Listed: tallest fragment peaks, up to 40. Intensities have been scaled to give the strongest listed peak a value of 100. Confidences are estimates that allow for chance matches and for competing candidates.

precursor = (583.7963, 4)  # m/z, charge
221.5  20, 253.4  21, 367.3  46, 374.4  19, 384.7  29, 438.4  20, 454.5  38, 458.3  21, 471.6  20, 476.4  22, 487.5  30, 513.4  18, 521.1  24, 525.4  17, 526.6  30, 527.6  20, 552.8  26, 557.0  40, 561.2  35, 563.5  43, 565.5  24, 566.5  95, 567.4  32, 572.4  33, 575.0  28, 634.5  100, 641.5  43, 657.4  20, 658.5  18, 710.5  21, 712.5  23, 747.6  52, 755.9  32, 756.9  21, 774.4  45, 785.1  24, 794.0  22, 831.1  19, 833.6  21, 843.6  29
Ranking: {"EALASADQGADTVEQVIASTLSR": "90%"}
Theoretical neutral mass: 2331.1554 Da; Share of listed intensity explained: 33%; Protein's organism: Myxococcus xanthus; Observed mass: 2331.156 Da
Labelled peaks:
367.3,b4-H2O
374.4,y7 2+
476.4,y4
525.4,b6-H2O
557.0,b12-H2O 2+
563.5,y5
634.5,y6
747.6,y7
774.4,y15 2+
843.6,b9

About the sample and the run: Material from Myxococcus xanthus DK 1622 was analysed. Colony cells at interaction zone scraped from CTT agar, sonicated in PBS, reduced/alkylated, filter desalted, trypsin in-solution digest, ZipTip C18; nano-LC C18 (Reprosil) 120 min gradient, LTQ Orbitrap Velos Pro, DDA top10 CID. Experimental condition: strain: DK1622; material: colony cells from interaction zone; medium: CTT agar (1.5%); pairing: wild type with wild type (non-boundary); genotype: wild type. Digestion enzyme: trypsin. Data were collected with CID fragmentation on LTQ Orbitrap Velos. Expect fragment mass errors of up to 0.5 m/z.